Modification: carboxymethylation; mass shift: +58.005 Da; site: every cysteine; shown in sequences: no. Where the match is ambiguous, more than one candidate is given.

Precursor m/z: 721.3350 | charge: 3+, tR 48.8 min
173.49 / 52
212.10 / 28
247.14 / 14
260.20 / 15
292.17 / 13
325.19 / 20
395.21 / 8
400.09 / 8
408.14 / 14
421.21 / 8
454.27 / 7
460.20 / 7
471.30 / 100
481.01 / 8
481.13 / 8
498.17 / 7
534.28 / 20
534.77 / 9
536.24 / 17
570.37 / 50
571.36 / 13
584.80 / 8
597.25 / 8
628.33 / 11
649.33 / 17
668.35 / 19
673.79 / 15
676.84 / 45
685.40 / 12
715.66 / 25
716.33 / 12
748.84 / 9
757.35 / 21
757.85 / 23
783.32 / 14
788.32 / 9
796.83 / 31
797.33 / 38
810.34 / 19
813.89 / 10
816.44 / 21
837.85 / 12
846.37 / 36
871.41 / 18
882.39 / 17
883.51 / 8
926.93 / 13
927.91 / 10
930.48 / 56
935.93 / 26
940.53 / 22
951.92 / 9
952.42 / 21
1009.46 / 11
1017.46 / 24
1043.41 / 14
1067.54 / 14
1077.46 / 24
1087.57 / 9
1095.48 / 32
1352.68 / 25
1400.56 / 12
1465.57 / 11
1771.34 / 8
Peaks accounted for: PN internal (212.10), y2 (260.20), b2 (292.17), PNI internal (325.19), YED internal (408.14), b3 (421.21), y4-NH3 (454.27), y4 (471.30), y9++ (534.28), b4 (536.24), y5 (570.37), y10++ (584.80), b5 (649.33), b11++ (673.79), y12++ (676.84), y6 (685.40), parent-NH3+++ (715.66), y13-NH3++ (748.84), y13++ (757.35), y13++ 13C (757.85), b13-NH3++ (788.32), b13++ (796.83), b13++ 13C (797.33), b6 (810.34), y14++ (813.89), y7 (816.44), b14-NH3++ (837.85), b14++ (846.37), y15++ (871.41), y16-H2O++ (926.93), y8 (930.48), y16++ (935.93), b16++ (951.92), y17++ (1017.46), y9 (1067.54), b9-H2O (1077.46), b9 (1095.48), y12 (1352.68)
Likeliest peptide: KYEDICPSTHNMDVPNIK (secure, 99%)
Molecular formula: C92H144N24O32S2
Share of listed intensity explained: 72%
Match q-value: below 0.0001

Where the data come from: The sample originates from Mus musculus. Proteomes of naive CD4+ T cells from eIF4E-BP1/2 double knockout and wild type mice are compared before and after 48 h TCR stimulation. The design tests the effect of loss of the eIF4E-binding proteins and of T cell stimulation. The sample: material: CD4+ T cells. For digestion, trypsin was used. Mass spectrometer used: Orbitrap Fusion.